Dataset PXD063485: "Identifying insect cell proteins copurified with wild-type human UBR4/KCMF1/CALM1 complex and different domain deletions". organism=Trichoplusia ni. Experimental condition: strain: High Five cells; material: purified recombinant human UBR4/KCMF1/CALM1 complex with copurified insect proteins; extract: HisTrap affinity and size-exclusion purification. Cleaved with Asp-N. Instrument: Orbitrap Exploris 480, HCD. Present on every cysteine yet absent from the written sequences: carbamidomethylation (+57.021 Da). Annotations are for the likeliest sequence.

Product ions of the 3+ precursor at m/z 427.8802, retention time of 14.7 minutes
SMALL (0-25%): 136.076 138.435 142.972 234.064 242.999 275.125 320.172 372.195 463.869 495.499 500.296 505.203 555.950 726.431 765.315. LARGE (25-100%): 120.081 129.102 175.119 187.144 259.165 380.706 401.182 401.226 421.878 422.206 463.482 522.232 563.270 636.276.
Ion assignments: 175.119 = y1 +R, 259.165 = y4(2+) +VSR, 380.706 = y6(2+) +NE, 563.270 = y9(2+) +YSD, 320.172 = b2 +RY, 522.232 = b4 +SD, 636.276 = b5 +N, 765.315 = b6 +E, 401.226 = y3-17, 500.296 = y4-17, 372.195 = y6-17(2+), 505.203 = b4-17, 421.878 = parent-18(3+), 422.206 = parent-17(3+), 136.076 = imm Y
What it could be:
#1 RYSDNEVSRR, probability 99%
Theoretical neutral mass: 1280.6222 Da
Precursor error: -2.6 ppm
Cleavages seen: 6 of 9
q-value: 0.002
Protein: Kinesin-like protein KIF20B isoform X1 (LOC113499871, A0A7E5W7P1)
Location: 5-14
Species: Trichoplusia ni
Observed mass: 1280.619 Da
Cleavage: one end was not made by the enzyme